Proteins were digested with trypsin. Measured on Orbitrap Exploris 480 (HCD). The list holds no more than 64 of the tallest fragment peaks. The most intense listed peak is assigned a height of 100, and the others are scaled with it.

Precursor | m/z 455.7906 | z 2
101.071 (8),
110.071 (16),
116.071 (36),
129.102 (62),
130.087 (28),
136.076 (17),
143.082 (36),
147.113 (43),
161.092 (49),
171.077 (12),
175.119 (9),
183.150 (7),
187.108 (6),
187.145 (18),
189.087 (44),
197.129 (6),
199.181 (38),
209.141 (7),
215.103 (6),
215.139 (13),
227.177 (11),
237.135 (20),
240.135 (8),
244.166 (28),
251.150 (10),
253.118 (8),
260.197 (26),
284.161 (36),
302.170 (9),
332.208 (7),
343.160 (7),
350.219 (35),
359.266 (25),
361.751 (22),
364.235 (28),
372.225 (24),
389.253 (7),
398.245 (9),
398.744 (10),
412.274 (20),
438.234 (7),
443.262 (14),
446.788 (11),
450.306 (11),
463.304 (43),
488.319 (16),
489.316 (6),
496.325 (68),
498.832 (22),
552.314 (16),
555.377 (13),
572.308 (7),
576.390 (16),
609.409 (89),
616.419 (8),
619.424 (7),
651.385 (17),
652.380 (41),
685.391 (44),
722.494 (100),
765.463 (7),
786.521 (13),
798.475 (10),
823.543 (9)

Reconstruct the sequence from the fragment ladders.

The precursor at m/z 455.7906, charge 2+, has a neutral mass of 909.567 Da.

y series (read from the C-terminus; start 19.018, water plus a proton):
y1 147.113: +128.095 = K
y2 260.197: +113.084 = L/I
y3 359.266: +99.069 = V
y4 496.325: +137.059 = H
y5 609.409: +113.084 = L/I
y6 722.494: +113.085 = L/I
y7 823.543: +101.049 = T
From: last y ion; to: whole peptide (MH+); difference: 87.03 = S

For the b series, read from the N-terminus and start from a proton (1.007):
b2 189.087: +188.080 = tentatively G + M, or S + T, order unknown
b3 302.170: +113.083 = L/I
b5 552.314: +250.144 = tentatively H + L/I, order unknown
b6 651.385: +99.071 = V
Gap from the last b ion to MH+ - H2O: 241.18 = tentatively K + L/I, order unknown

The matching peptide is STLIHVLK; 909.565 Da is its calculated mass. The ladders do not distinguish L from I.

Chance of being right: 0.99
Fragment matches: 147.113 -> y1+, 260.197 -> y2+, 359.266 -> y3+, 496.325 -> y4+, 609.409 -> y5+, 722.494 -> y6+, 361.751 -> y6++, 823.543 -> y7+, 412.274 -> y7++, 189.087 -> b2+, 302.170 -> b3+, 552.314 -> b5+, 651.385 -> b6+, 129.102 -> y1-H2O+, 130.087 -> y1-NH3+, 171.077 -> b2-H2O+, 284.161 -> b3-H2O+, 161.092 -> a2+, 446.788 -> p-H2O++, 187.145 -> int(TL-CO), 197.129 -> int(TL-H2O), 199.181 -> int(LI-CO), 209.141 -> int(HV-CO), 215.139 -> int(TL), 227.177 -> int(LI), 237.135 -> int(HV), 251.150 -> int(IH), 350.219 -> int(IHV), 364.235 -> int(LIH), 463.304 -> int(LIHV), 110.071 -> H immonium